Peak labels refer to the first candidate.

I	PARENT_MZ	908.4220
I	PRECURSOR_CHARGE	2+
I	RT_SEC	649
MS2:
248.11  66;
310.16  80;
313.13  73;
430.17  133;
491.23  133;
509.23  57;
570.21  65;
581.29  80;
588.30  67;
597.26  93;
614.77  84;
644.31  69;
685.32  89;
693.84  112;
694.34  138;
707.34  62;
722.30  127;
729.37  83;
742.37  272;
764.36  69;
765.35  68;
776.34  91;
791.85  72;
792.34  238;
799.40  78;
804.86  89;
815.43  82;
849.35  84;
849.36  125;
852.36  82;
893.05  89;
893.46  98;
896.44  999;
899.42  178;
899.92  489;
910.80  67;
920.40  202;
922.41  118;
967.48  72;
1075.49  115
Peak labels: {"430.17": "b4+", "509.23": "b10++", "581.29": "y13++", "588.30": "y6+", "614.77": "b13++", "685.32": "y15-NH3++", "693.84": "y15++", "694.34": "y15++ isotope", "729.37": "y16++", "742.37": "y8+", "791.85": "b17++", "792.34": "b7+", "799.40": "y9+", "849.36": "b8+", "896.44": "y10+", "899.42": "precursor-H2O++", "899.92": "precursor-NH3++", "920.40": "b9+", "967.48": "y11+"}
Match: [Delta:H(2)C(2)]-ATC[Carbamidomethyl]APQHGAPGPGPADASK
Match probability: 0.85
Modifications: an acetaldehyde adduct on the N-terminus and carbamidomethylation on C3; Error: -4.1 ppm; Cleavages seen: 10 of 18; From protein: Filamin-A (FLNA, P21333); Taxon: Homo sapiens; Measured neutral mass: 1814.829 Da

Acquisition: The origin of the sample is Homo sapiens. The sample: material: esophagogastric junction tissue. The protease here was trypsin. Which instrument? autoflex.